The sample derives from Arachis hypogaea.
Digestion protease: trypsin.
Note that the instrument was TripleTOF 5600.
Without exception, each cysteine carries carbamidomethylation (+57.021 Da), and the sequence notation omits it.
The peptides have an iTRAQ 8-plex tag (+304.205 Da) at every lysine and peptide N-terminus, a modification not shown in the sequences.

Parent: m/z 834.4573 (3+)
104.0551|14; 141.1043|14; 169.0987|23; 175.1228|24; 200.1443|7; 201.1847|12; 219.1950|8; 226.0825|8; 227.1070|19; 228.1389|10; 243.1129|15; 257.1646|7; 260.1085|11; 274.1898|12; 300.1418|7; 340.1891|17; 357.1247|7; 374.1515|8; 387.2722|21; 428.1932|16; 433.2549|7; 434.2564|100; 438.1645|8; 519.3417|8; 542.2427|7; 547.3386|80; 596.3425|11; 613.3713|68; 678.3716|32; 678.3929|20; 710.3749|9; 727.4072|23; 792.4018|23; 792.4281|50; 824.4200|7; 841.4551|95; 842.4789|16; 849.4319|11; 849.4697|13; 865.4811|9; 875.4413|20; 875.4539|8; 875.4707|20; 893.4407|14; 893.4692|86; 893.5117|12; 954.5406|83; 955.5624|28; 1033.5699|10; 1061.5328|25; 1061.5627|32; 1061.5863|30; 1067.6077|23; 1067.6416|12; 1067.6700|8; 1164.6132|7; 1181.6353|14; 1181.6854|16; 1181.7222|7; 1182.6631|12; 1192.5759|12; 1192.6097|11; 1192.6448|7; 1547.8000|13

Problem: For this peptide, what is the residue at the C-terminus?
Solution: Arginine, symbol R.

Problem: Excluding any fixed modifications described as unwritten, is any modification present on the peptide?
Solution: No, nothing to report.

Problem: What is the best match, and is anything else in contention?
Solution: EIMNTPAMQNLINNPEIVR 99%

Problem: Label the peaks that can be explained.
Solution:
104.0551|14 immonium M; 141.1043|14 int. PA-CO; 169.0987|23 int. PA; 175.1228|24 ?; 200.1443|7 ?; 201.1847|12 ?; 219.1950|8 ?; 226.0825|8 ?; 227.1070|19 ?; 228.1389|10 ?; 243.1129|15 ?; 257.1646|7 y2-NH3; 260.1085|11 int. MQ; 274.1898|12 y2; 300.1418|7 ?; 340.1891|17 int. PEI; 357.1247|7 ?; 374.1515|8 int. MQN; 387.2722|21 y3; 428.1932|16 ?; 433.2549|7 ?; 434.2564|100 b1; 438.1645|8 ?; 519.3417|8 a2; 542.2427|7 int. PAMQN; 547.3386|80 b2; 596.3425|11 y5-NH3; 613.3713|68 y5; 678.3716|32 b3; 678.3929|20 ?; 710.3749|9 y6-NH3; 727.4072|23 y6; 792.4018|23 ?; 792.4281|50 b4; 824.4200|7 y7-NH3; 841.4551|95 y7; 842.4789|16 ?; 849.4319|11 ?; 849.4697|13 ?; 865.4811|9 a5; 875.4413|20 ?; 875.4539|8 b5-H2O; 875.4707|20 ?; 893.4407|14 ?; 893.4692|86 b5; 893.5117|12 ?; 954.5406|83 y8; 955.5624|28 ?; 1033.5699|10 a7; 1061.5328|25 ?; 1061.5627|32 b7; 1061.5863|30 ?; 1067.6077|23 y9; 1067.6416|12 ?; 1067.6700|8 ?; 1164.6132|7 a8; 1181.6353|14 ?; 1181.6854|16 y10; 1181.7222|7 ?; 1182.6631|12 ?; 1192.5759|12 ?; 1192.6097|11 b8; 1192.6448|7 ?; 1547.8000|13 b11

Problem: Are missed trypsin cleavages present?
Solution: None were missed.